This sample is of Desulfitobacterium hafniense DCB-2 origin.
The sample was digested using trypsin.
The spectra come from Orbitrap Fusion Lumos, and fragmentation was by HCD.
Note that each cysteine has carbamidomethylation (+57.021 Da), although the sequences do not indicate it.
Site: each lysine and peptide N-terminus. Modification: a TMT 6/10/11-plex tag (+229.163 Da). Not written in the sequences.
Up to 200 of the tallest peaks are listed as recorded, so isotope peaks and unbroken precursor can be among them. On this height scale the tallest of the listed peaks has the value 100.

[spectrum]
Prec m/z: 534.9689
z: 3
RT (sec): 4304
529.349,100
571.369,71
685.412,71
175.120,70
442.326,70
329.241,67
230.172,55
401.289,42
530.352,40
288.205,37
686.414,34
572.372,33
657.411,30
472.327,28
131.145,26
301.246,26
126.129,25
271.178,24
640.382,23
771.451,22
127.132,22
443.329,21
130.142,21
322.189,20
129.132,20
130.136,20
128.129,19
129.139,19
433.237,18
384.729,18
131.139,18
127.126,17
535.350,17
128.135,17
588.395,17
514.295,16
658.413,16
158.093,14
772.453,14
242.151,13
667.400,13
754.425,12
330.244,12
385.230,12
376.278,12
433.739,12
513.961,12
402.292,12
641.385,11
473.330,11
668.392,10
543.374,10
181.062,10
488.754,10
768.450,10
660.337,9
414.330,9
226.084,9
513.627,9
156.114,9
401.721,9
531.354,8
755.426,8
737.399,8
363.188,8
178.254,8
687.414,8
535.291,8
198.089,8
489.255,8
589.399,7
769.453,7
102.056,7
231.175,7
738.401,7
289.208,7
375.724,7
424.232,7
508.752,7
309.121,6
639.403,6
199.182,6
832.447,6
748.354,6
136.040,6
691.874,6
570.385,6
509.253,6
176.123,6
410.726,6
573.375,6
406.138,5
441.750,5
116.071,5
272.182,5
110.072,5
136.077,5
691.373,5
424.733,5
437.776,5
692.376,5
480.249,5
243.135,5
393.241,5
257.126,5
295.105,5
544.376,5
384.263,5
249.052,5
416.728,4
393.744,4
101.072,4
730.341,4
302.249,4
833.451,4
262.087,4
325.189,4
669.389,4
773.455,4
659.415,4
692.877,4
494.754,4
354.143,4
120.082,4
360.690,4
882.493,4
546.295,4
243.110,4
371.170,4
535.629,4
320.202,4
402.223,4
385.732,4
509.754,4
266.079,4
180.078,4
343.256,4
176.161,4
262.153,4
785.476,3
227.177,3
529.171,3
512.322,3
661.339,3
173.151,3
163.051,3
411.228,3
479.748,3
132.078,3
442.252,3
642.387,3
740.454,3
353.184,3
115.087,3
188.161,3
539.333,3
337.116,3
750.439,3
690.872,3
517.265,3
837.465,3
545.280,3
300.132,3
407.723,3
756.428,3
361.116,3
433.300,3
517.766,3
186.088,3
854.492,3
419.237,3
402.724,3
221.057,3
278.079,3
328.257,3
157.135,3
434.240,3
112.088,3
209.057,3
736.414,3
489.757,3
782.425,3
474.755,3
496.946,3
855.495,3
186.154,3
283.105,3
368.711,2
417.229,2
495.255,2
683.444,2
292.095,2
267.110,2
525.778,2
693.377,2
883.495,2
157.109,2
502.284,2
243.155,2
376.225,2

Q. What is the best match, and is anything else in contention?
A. VIENM[+15.9949]NQGAIIR
Estimated probability: 0.99

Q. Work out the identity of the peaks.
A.
- imm(Q), 101.072
- imm(E), 102.056
- imm(R-NH3), 112.088
- reporter ion, 126.129
- reporter ion, 127.126
- reporter ion, 127.132
- reporter ion, 128.129
- reporter ion, 128.135
- reporter ion, 129.132
- reporter ion, 129.139
- reporter ion, 130.136
- reporter ion, 130.142
- reporter ion, 131.139
- reporter ion, 131.145
- y1-H2O, 157.109
- y1-NH3, 158.093
- y1, 175.120
- y1 M+1, 176.123
- internal-QG, 186.088
- internal-II-CO, 199.182
- internal-II, 227.177
- tag ion, 230.172
- tag ion M+1, 231.175
- internal-GAI, 242.151
- internal-NQ, 243.110
- internal-IE, 243.135
- internal-GAI M+1, 243.155
- internal-QGA, 257.126
- internal-NM[+15.9949], 262.087
- y2-NH3, 271.178
- y2-NH3 M+1, 272.182
- y2, 288.205
- y2 M+1, 289.208
- internal-NQG, 300.132
- a1, 301.246
- a1 M+1, 302.249
- b1, 329.241
- b1 M+1, 330.244
- internal-NQGA, 371.170
- y3-NH3, 384.263
- y3, 401.289
- y3 M+1, 402.292
- a2, 414.330
- b2, 442.326
- b2 M+1, 443.329
- y4, 472.327
- y4 M+1, 473.330
- y5-NH3, 512.322
- y5, 529.349
- y5 M+1, 530.352
- y5 M+2, 531.354
- a3, 543.374
- a3 M+1, 544.376
- b3, 571.369
- b3 M+1, 572.372
- b3 M+2, 573.375
- y6-NH3, 640.382
- y6-NH3 M+1, 641.385
- y6-NH3 M+2, 642.387
- y6, 657.411
- y6 M+1, 658.413
- y6 M+2, 659.415
- b4-H2O, 667.400
- b4-NH3, 668.392
- b4-NH3 M+1, 669.389
- b4, 685.412
- b4 M+1, 686.414
- b4 M+2, 687.414
- y7-NH3, 754.425
- y7-NH3 M+1, 755.426
- y7-NH3 M+2, 756.428
- b5-CH4SO, 768.450
- b5-CH4SO M+1, 769.453
- y7, 771.451
- y7 M+1, 772.453
- y7 M+2, 773.455
- b5, 832.447
- b5 M+1, 833.451
- y8-CH4SO, 854.492
- y8-CH4SO M+1, 855.495
- b6-CH4SO, 882.493
- b6-CH4SO M+1, 883.495

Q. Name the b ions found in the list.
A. b1, b2, b3, b4 and b5.

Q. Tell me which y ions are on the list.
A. y1, y2, y3, y4, y5, y6 and y7.